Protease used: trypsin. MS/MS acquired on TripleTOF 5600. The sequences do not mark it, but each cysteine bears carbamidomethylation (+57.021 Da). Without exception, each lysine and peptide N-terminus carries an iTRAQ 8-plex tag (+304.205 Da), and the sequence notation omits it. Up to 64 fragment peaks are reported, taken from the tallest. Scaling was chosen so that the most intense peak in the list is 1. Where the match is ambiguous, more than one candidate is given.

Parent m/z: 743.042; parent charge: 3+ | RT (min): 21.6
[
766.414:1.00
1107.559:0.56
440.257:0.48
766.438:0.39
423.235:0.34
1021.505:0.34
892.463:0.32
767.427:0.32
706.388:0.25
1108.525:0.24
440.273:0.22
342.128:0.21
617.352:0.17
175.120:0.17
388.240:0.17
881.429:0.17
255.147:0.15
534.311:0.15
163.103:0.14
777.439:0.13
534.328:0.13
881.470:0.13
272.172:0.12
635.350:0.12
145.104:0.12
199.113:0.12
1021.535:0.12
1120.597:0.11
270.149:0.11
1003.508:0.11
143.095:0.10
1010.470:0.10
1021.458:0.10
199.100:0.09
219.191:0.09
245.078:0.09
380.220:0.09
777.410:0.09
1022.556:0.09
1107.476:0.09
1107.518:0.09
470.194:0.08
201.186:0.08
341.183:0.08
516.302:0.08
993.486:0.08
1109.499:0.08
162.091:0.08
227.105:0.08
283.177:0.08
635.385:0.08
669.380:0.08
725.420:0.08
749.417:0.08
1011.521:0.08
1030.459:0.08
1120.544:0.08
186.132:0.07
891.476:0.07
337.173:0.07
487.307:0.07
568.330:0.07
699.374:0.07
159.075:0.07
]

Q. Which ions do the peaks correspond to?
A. y1 = 175.120; y4 = 440.257; y5 = 568.330; y6 = 669.380; y7 = 766.414; y10 = 1107.559; b2 = 534.311; b5 = 777.439; b6 = 892.463; b7 = 1021.505; b8 = 1120.597; y4-NH3 = 423.235; b2-H2O = 516.302; b3-H2O = 617.352; b7-H2O = 1003.508; internal-DE = 245.078; internal-PED = 342.128

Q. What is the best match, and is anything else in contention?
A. TQTAADEVPEDPTQPPAR
ID confidence: fairly confident
Also possible: nothing close